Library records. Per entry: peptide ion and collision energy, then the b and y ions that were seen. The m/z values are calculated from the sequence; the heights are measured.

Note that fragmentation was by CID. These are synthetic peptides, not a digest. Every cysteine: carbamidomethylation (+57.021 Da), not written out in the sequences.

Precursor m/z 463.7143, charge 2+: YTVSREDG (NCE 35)
191.07 3.0 [y2]
265.12 40.0 [b2]
331.66 7.0 [y6²⁺]
364.19 2.0 [b3]
368.68 1.0 [b6²⁺]
382.18 3.0 [y7²⁺]
426.20 21.0 [b7²⁺]
451.22 10.0 [b4]
476.21 5.0 [y4]
563.24 32.0 [y5]
607.32 2.0 [b5]
662.31 100.0 [y6]
736.36 6.0 [b6]
763.36 9.0 [y7]

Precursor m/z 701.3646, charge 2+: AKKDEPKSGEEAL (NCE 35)
328.23 5.0 [b3]
399.23 3.0 [b7²⁺]
415.72 4.0 [y8²⁺]
443.26 10.0 [b4]
471.26 2.0 [b9²⁺]
518.25 3.0 [y5]
535.78 8.0 [b10²⁺]
537.75 1.0 [y10²⁺]
572.30 40.0 [b5]
600.30 37.0 [b11²⁺]
601.80 60.0 [y11²⁺]
605.28 5.0 [y6]
635.82 100.0 [b12²⁺]
665.85 16.0 [y12²⁺]
669.36 22.0 [b6]
733.37 6.0 [y7]
797.45 11.0 [b7]
830.43 63.0 [y8]
884.48 3.0 [b8]
941.51 13.0 [b9]
959.47 20.0 [y9]
1070.55 10.0 [b10]
1074.49 27.0 [y10]
1199.59 3.0 [b11]
1202.59 30.0 [y11]

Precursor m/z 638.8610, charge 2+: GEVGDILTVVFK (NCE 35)
187.07 4.0 [b2]
286.14 15.0 [b3]
294.18 23.0 [y2]
343.16 5.0 [b4]
393.25 31.0 [y3]
458.19 11.0 [b5]
492.32 29.0 [y4]
496.29 1.0 [y9²⁺]
545.83 100.0 [y10²⁺]
571.27 51.0 [b6]
593.37 55.0 [y5]
684.36 33.0 [b7]
706.45 86.0 [y6]
785.40 21.0 [b8]
819.53 27.0 [y7]
884.47 20.0 [b9]
934.56 23.0 [y8]
983.54 25.0 [b10]
991.58 96.0 [y9]
1090.65 30.0 [y10]
1130.61 11.0 [b11]

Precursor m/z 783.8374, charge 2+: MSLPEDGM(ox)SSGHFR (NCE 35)
322.19 3.0 [y2]
459.25 1.0 [y3]
505.21 1.0 [y9²⁺]
516.27 4.0 [y4]
558.26 1.0 [b5]
603.30 3.0 [y5]
618.26 100.0 [y11²⁺]
673.29 6.0 [b6]
674.80 23.0 [y12²⁺]
690.33 5.0 [y6]
718.32 4.0 [y13²⁺]
837.37 2.0 [y7]
877.34 1.0 [b8]
894.39 15.0 [y8]
1009.42 7.0 [y9]
1138.46 3.0 [y10]
1235.51 20.0 [y11]
1245.49 3.0 [b12]
1392.56 2.0 [b13]

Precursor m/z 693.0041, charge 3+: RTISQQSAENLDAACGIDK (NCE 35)
262.14 13.0 [y2]
357.70 3.0 [b6²⁺]
371.24 3.0 [b3]
375.22 2.0 [y3]
401.21 2.0 [b7²⁺]
432.25 13.0 [y4]
436.73 3.0 [b8²⁺]
458.27 2.0 [b4]
481.73 3.0 [y9²⁺]
501.25 8.0 [b9²⁺]
538.76 4.0 [y10²⁺]
558.28 18.0 [b10²⁺]
586.33 5.0 [b5]
592.28 31.0 [y5]
603.28 3.0 [y11²⁺]
614.82 100.0 [b11²⁺]
638.80 3.0 [y12²⁺]
663.31 34.0 [y6]
672.33 33.0 [b12²⁺]
682.31 3.0 [y13²⁺]
707.85 12.0 [b13²⁺]
714.39 5.0 [b6]
734.35 38.0 [y7]
743.37 14.0 [b14²⁺]
746.34 2.0 [y14²⁺]
801.42 3.0 [b7]
810.37 1.0 [y15²⁺]
823.38 17.0 [b15²⁺]
849.38 64.0 [y8]
851.89 9.0 [b16²⁺]
853.89 2.0 [y16²⁺]
872.46 6.0 [b8]
908.44 39.0 [b17²⁺]
910.43 1.0 [y17²⁺]
962.46 8.0 [y9]
965.95 13.0 [b18²⁺]
1001.50 6.0 [b9]
1076.50 7.0 [y10]
1115.54 2.0 [b10]
1205.55 3.0 [y11]

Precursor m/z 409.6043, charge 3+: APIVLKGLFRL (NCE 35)
169.10 8.1 [b2]
282.18 5.4 [b3]
367.24 8.1 [y6²⁺]
381.25 10.8 [b4]
423.78 16.2 [y7²⁺]
435.27 8.1 [y3]
473.32 43.2 [y8²⁺]
494.33 2.7 [b5]
529.86 100.0 [y9²⁺]
578.38 24.3 [y10²⁺]
605.38 10.8 [y5]

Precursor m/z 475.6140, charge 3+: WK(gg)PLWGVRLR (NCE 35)
300.70 1.0 [y5²⁺]
393.74 3.0 [y6²⁺]
413.22 2.0 [b5²⁺]
429.22 7.0 [b2]
450.28 1.0 [y7²⁺]
498.81 100.0 [y8²⁺]
619.88 8.0 [y9²⁺]
625.86 3.0 [b9²⁺]
639.36 3.0 [b4]

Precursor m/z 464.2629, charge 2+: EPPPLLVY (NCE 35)
182.08 43.0 [y1]
281.15 10.0 [y2]
394.23 3.0 [y3]
534.29 2.0 [b5]
604.37 4.0 [y5]
647.38 16.0 [b6]
701.42 6.0 [y6]
746.44 100.0 [b7]

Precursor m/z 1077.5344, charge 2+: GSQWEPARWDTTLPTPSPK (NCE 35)
331.20 2.6 [y3]
428.25 18.4 [y4]
529.30 2.6 [y5]
588.24 2.6 [b5]
626.35 43.4 [y6]
699.87 2.6 [y12²⁺]
708.32 3.9 [b12²⁺]
739.43 13.2 [y7]
756.33 1.3 [b7]
783.92 26.3 [y14²⁺]
840.48 6.6 [y8]
848.44 6.6 [y15²⁺]
912.43 11.8 [b8]
941.53 59.2 [y9]
955.96 7.9 [b17²⁺]
1004.48 2.6 [b18²⁺]
1005.51 3.9 [y17²⁺]
1056.56 7.9 [y10]
1098.51 3.9 [b9]
1213.54 60.5 [b10]
1242.64 9.2 [y11]
1314.59 5.3 [b11]
1398.74 5.3 [y12]
1415.63 13.2 [b12]
1528.72 100.0 [b13]
1566.83 17.1 [y14]
1625.77 1.3 [b14]
1695.87 2.6 [y15]
1726.82 32.9 [b15]
1910.90 7.9 [b17]